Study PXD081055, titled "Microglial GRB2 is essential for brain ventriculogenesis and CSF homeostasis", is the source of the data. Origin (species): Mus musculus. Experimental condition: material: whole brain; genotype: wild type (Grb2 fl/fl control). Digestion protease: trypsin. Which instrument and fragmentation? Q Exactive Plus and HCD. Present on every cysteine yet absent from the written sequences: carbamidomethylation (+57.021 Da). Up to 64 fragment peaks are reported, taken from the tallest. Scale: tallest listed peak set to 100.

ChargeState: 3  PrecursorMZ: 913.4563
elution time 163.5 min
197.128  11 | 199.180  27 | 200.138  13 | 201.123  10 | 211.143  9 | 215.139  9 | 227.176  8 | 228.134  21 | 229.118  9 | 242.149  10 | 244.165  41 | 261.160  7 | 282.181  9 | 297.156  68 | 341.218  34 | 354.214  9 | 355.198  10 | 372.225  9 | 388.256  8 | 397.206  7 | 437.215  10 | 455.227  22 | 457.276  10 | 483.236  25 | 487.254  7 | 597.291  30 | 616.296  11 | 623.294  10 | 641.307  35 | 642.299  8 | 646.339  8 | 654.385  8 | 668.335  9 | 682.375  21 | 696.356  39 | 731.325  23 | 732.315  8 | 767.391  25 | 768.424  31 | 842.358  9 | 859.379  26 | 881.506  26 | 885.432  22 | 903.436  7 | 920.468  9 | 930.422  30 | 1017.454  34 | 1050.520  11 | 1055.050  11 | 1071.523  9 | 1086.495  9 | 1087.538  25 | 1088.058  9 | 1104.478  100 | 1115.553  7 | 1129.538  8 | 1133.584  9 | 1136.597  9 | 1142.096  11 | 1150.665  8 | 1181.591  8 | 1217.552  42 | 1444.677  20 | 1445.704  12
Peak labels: y2+ = 244.165, y3+ = 372.225, y4+ = 487.254, y5+ = 616.296, y6+ = 731.325, y7+ = 859.379, y8+ = 930.422, y9+ = 1017.454, y10+ = 1104.478, y11+ = 1217.552, y13+ = 1444.677, b5+ = 455.227, b6+ = 641.307, b12+ = 1181.591, y3-H2O+ = 354.214, y3-NH3+ = 355.198, y7-NH3+ = 842.358, y21-H2O++ = 1133.584, b5-H2O+ = 437.215, b6-H2O+ = 623.294, b11-H2O+ = 1050.520, a3+ = 228.134, int LI-CO = 199.180, int SL = 201.123, int LI = 227.176, int PAQ = 297.156, int LIN = 341.218, int PAQW = 483.236
Ranking: {"SAPAQWPGVSSLINLLSSAQDEDQPK": "secure, 99%"}
Explained intensity: 59%
Protein's organism: Mus musculus
Precursor neutral mass: 2737.347 Da
Peptide ends: one end was not made by the enzyme
Residues the ladder does not order: S1-Q5, P7-L12, N14-L15, P25-K26